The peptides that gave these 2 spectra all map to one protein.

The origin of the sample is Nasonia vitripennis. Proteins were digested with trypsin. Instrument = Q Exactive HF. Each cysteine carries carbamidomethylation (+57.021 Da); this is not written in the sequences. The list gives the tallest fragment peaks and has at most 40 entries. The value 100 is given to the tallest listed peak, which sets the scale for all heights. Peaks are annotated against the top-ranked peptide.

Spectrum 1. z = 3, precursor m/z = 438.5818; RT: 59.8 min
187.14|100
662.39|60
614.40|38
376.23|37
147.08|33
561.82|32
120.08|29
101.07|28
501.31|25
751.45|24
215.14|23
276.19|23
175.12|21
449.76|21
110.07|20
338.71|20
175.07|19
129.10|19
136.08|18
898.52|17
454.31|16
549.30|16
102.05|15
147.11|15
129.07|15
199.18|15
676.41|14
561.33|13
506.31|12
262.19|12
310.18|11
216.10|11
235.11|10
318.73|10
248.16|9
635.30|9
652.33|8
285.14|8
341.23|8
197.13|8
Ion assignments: y1 +R = 175.12 | y4 +NLV = 501.31 | y5 +L = 614.40 | y6 +H = 751.45 | y6^2 = 376.23 | y7 +F = 898.52 | y7^2 = 449.76 | y8^2 +L = 506.31 | b2 +SS = 175.07 | y9-NH3^2 = 561.82 | a2 = 147.08 | imm. Q = 101.07 | imm. H = 110.07 | imm. F = 120.08
Candidates, best first: {"SSQLFHLNLVR": 0.99}

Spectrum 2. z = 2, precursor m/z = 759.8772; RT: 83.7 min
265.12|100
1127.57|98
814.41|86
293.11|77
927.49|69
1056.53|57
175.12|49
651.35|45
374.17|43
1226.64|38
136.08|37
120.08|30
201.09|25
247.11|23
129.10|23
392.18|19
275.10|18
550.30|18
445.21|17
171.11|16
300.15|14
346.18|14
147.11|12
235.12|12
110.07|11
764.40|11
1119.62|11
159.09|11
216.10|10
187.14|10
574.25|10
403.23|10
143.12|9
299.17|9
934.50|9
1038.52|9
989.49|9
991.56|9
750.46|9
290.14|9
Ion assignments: y1 +R = 175.12 | y2 +D = 290.14 | y3 +L = 403.23 | y4 +F = 550.30 | y5 +T = 651.35 | y6 +Y = 814.41 | y7 +L = 927.49 | y8 +E = 1056.53 | y9 +A = 1127.57 | y10 +V = 1226.64 | b2 +EY = 293.11 | b3 +V = 392.18 | y8-H2O = 1038.52 | b2-H2O = 275.10 | b3-H2O = 374.17 | b4-H2O = 445.21 | b5-H2O = 574.25 | a2 = 265.12 | VA-CO internal = 143.12 | VA internal = 171.11 | AE internal = 201.09 | VAE internal = 300.15 | imm. F = 120.08 | imm. Y = 136.08
Candidates, best first: {"EYVAELYTFLDR": 0.99}

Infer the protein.
Transmembrane protein 53 (100122957, A0A7M7ISZ8).

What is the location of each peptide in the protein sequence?
SSQLFHLNLVR (236-246), EYVAELYTFLDR (299-310).

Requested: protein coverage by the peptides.
The peptides cover 23 of the 324 residues, i.e. 7%.